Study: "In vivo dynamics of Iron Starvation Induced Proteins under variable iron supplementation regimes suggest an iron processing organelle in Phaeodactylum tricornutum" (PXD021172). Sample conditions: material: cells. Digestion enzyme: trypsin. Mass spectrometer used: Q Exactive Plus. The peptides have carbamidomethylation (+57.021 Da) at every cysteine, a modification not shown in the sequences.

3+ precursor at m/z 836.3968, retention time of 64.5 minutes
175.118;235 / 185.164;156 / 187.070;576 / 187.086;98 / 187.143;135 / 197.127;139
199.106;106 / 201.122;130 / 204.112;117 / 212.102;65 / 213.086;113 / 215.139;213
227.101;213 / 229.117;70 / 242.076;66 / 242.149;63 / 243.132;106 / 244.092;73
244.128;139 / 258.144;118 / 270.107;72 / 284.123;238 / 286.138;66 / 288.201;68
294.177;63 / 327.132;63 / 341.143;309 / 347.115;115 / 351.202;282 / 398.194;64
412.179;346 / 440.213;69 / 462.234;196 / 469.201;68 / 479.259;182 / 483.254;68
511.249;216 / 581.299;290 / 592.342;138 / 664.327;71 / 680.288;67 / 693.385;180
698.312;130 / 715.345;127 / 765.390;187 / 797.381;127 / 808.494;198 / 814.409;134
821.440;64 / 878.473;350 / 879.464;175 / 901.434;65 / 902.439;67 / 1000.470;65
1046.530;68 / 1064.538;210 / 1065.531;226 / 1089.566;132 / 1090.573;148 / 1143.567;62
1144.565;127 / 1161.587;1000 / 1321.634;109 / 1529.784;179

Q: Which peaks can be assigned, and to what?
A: 294.177 y2 +FK, 351.202 y3 +G, 479.259 y4 +Q, 592.342 y5 +I, 693.385 y6 +T, 821.440 y7 +Q, 878.473 y8 +G, 1064.538 y10 +GE, 1161.587 y11 +P, 581.299 y11++, 1321.634 y12 +C, 187.070 b2 +GE, 286.138 b3 +V, 1000.470 b10, 462.234 y4-NH3, 1046.530 y10-H2O, 1143.567 y11-H2O, 1144.565 y11-NH3, 680.288 b7-NH3, 258.144 a3, 187.143 TI-CO internal, 197.127 VP internal, 199.106 PE-CO internal, 201.122 EV-CO internal, 215.139 TI internal, 227.101 PE internal, 229.117 EV internal, 242.149 IQ internal, 244.092 EN internal, 284.123 PGE internal, 341.143 PEN internal, 347.115 WC internal, 412.179 PENA internal, 440.213 VPEN internal, 469.201 PGEGQ internal, 511.249 PENAV internal

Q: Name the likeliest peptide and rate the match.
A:
* GEVPENAVGFWCPGEGQTIQGFK (almost certain, 99%)

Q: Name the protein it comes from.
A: Immune mapped protein 2 N-terminal domain-containing protein (PTTT1_LOCUS31481, A0A8J9S891), residues 47 to 69.

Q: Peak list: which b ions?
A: b2, b3 and b10.